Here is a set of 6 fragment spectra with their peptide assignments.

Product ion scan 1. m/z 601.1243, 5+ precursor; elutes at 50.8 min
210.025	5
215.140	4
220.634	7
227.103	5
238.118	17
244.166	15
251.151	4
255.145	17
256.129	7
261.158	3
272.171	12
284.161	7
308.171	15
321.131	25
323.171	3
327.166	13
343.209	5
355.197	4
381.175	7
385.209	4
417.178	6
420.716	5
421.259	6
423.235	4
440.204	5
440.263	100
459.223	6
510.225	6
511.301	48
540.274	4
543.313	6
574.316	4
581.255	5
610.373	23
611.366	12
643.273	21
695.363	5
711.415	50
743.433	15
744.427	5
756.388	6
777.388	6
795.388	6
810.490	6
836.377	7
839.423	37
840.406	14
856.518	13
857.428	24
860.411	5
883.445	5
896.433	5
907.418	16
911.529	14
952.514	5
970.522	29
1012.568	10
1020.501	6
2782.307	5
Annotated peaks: 272.171 y2, 343.209 y3, 440.263 y4, 220.634 y4^2, 511.301 y5, 610.373 y6, 711.415 y7, 810.490 y8, 911.529 y9, 1012.568 y10, 459.223 b5, 756.388 b8, 857.428 b9, 970.522 b10, 255.145 y2-NH3, 423.235 y4-NH3, 839.423 b9-H2O, 840.406 b9-NH3, 420.716 b9-NH3^2, 952.514 b10-H2O, 215.140 int LT, 227.103 int PE, 238.118 int PAS-H2O, 256.129 int PAS, 323.171 int APGP, 327.166 int PASA, 381.175 int PGPE, 581.255 int PGPEEA
Peptide candidates:
#1 GSEGKPSLTLPASAPGPEEALTTVTVAPAPR [high]

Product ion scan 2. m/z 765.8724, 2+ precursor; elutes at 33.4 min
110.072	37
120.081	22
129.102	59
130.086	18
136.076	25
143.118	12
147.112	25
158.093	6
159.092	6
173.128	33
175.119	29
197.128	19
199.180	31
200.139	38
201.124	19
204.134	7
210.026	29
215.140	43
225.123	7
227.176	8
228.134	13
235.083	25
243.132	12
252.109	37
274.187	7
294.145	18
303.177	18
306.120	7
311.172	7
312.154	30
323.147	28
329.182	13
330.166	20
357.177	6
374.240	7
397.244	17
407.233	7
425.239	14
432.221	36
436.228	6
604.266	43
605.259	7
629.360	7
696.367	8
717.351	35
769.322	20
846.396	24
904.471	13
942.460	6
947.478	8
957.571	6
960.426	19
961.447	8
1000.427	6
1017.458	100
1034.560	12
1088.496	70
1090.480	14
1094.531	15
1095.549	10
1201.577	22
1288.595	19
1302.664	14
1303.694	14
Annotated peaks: 175.119 y1, 303.177 y3, 432.221 y4, 604.266 y6, 717.351 y7, 846.396 y8, 960.426 y9, 1017.458 y10, 1088.496 y11, 1201.577 y12, 1288.595 y13, 243.132 b2, 330.166 b3, 158.093 y1-NH3, 1000.427 y10-NH3, 225.123 b2-H2O, 312.154 b3-H2O, 425.239 b4-H2O, 215.140 a2, 173.128 int LS-CO, 201.124 int LS, 329.182 int SLAG, 357.177 int NEL
Peptide candidates:
#1 ELSLAGNELGDEGAR [very high]

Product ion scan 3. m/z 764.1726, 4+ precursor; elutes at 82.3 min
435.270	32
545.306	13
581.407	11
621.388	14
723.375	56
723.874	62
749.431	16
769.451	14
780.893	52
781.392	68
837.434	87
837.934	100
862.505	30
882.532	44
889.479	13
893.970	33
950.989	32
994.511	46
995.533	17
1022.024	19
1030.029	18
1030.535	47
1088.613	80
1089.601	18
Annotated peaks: 435.270 y3, 889.479 y7, 723.375 y12^2, 780.893 y13^2, 837.434 y14^2, 893.970 y15^2, 950.989 y16^2, 994.511 y17^2, 1030.029 y18^2, 769.451 b7, 882.532 b8, 723.874 y12^2 M+1, 781.392 y13^2 M+1, 837.934 y14^2 M+1
Peptide candidates:
#1 DKLVALELLASNIIDAQNSRPIEDLFR [high]

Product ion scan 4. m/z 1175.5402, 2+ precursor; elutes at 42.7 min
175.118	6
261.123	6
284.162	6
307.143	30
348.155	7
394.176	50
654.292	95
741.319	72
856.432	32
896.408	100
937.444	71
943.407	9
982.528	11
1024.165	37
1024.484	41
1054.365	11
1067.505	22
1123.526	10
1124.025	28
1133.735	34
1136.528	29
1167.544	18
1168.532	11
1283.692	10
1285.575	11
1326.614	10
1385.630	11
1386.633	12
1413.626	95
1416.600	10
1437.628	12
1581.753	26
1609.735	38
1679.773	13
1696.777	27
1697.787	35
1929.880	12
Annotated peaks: 307.143 y2, 394.176 y3, 654.292 y5, 741.319 y6, 937.444 y8, 1326.614 y11, 896.408 b7, 1413.626 b11, 1609.735 b13, 1696.777 b14, 1437.628 y12-NH3, 1385.630 a11, 1581.753 a13, 261.123 int PY, 284.162 int PVS, 348.155 int SPY, 1386.633 a11 M+1, 1697.787 b14 M+1
Peptide candidates:
#1 RGFFIC[Carbamidomethyl]DQPYEPVSPYSC[Carbamidomethyl]K [high]

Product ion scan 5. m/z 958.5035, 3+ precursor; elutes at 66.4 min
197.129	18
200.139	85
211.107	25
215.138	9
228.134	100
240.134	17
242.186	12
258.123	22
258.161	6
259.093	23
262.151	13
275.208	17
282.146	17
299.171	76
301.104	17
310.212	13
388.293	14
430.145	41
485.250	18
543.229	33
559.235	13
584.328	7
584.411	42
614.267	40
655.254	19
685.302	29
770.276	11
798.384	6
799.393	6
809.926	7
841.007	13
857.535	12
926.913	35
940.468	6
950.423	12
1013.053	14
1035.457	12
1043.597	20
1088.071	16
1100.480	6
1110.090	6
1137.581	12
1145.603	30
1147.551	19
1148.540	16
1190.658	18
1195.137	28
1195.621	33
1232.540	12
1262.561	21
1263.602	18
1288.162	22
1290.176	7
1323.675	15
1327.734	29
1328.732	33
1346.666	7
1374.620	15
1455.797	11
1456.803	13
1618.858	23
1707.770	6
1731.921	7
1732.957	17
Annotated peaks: 275.208 y2, 388.293 y3, 584.411 y5, 857.535 y7, 1043.597 y8, 1190.658 y9, 1327.734 y10, 1455.797 y11, 1618.858 y12, 809.926 y12^2, 1731.921 y13, 1088.071 y17^2, 1145.603 y18^2, 1195.137 y19^2, 1288.162 y20^2, 1323.675 y21^2, 228.134 b2, 299.171 b3, 485.250 b4, 584.328 b5, 211.107 b2-NH3, 282.146 b3-NH3, 200.139 a2, 197.129 int PV, 242.186 int IK, 258.123 int AW, 310.212 int LPV, 1328.732 y10 M+1, 1456.803 y11 M+1
Peptide candidates:
#1 NLAWVDSDQLLYQHFWC[Carbamidomethyl]LPVIKK [very high]

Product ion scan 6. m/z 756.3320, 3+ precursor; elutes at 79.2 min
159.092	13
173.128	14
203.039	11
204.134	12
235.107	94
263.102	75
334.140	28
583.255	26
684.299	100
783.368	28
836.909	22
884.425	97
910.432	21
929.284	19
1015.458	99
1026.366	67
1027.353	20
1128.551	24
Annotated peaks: 583.255 y4, 684.299 y5, 783.368 y6, 884.425 y7, 1015.458 y8, 1128.551 y9, 1026.366 b8, 334.140 y5-NH3^2, 235.107 int DF-CO, 263.102 int DF, 159.092 immonium W
Peptide candidates:
#1 WSC[Carbamidomethyl]TDFDNILMTVTC[Carbamidomethyl]FEK [high]

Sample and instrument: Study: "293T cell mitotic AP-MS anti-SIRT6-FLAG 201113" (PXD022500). Sampled organism(s): Homo sapiens. Digestion was done with trypsin. The peptide ions were fragmented by HCD; the mass spectrometer was Q Exactive HF.